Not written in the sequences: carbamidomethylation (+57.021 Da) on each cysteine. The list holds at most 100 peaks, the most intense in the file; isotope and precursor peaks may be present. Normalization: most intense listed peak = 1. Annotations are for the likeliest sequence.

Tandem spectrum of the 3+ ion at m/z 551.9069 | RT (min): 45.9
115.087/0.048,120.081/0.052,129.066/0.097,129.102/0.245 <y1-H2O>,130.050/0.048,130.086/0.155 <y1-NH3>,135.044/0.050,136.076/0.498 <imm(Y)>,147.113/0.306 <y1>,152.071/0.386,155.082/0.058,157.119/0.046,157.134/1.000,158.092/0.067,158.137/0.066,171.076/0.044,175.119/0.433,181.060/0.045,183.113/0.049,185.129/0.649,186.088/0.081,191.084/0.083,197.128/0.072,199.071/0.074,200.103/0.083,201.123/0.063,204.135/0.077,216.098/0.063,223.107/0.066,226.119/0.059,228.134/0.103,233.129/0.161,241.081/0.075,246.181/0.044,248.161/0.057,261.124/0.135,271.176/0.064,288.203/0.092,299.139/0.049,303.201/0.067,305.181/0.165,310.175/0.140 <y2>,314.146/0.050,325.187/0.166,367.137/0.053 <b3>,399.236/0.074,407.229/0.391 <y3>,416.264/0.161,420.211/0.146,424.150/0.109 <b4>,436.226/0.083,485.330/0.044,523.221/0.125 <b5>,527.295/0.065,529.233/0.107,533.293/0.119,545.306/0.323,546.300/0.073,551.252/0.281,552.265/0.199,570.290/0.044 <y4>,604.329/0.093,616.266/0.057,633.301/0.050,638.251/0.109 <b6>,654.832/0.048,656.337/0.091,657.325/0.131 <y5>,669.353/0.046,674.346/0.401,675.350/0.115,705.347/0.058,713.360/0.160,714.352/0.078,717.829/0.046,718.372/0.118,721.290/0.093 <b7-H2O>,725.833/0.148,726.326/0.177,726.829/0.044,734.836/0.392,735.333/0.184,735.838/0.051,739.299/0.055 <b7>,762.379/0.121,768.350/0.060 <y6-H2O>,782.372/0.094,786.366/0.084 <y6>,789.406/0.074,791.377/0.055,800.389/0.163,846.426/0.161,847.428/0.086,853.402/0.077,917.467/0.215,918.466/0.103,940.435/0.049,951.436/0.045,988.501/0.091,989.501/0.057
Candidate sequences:
- DNHGVDTEESYPYK: confident, 99%
Modified residues: none | Formula: C71H100N18O28 | Calculated monoisotopic mass: 1652.6954 Da | Mass error: +2.1 ppm | Intensity explained: 20% | Bond coverage: 11 of 13 | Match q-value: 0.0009 | Source protein: Cathepsin L-like (cpl-1, O45734) | Protein positions: 198-211 | Residues the ladder does not order: D1-H3

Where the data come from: Species listed for the study: Caenorhabditis elegans and Homo sapiens. Proteins were digested with trypsin. The mass spectrometer used was Q Exactive HF, with HCD as the fragmentation method.